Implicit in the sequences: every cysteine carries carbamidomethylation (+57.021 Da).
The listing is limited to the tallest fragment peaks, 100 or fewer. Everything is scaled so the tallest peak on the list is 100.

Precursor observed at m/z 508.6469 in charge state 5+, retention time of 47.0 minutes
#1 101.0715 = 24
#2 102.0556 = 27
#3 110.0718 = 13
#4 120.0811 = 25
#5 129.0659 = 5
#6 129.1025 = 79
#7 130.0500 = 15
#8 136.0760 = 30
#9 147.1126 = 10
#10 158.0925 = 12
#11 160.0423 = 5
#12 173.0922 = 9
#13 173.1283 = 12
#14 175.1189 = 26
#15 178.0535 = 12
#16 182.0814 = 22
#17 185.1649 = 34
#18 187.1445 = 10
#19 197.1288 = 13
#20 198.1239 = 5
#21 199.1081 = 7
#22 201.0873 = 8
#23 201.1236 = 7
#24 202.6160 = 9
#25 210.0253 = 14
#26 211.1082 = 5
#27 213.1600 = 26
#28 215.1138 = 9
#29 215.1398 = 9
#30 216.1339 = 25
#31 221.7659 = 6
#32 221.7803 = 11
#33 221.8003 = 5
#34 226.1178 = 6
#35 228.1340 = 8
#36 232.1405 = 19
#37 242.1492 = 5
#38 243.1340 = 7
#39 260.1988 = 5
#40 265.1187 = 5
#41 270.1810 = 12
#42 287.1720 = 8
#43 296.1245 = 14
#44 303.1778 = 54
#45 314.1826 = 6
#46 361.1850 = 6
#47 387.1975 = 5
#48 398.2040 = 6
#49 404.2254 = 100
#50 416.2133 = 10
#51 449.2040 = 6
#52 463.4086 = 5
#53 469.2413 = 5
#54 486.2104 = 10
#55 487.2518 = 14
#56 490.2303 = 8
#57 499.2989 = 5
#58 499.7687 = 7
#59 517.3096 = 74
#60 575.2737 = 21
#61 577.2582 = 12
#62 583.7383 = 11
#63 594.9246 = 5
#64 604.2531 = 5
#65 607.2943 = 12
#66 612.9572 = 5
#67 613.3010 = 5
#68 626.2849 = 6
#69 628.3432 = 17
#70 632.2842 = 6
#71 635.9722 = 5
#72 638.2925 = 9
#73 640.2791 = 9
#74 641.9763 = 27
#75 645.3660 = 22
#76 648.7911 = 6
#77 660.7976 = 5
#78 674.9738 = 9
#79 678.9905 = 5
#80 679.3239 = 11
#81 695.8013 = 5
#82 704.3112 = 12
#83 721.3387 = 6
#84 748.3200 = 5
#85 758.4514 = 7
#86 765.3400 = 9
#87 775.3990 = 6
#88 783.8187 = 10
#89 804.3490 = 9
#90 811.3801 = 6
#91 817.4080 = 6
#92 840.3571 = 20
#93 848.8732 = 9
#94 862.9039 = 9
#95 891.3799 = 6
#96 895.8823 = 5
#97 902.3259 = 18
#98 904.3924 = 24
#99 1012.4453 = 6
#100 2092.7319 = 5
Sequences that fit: unknown
Precursor neutral mass: 2538.198 Da

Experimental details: The sample analysed here came from Homo sapiens. The sample: material: skin epidermis. Enzymatic digestion was performed using trypsin. Which instrument and fragmentation? Q Exactive and HCD.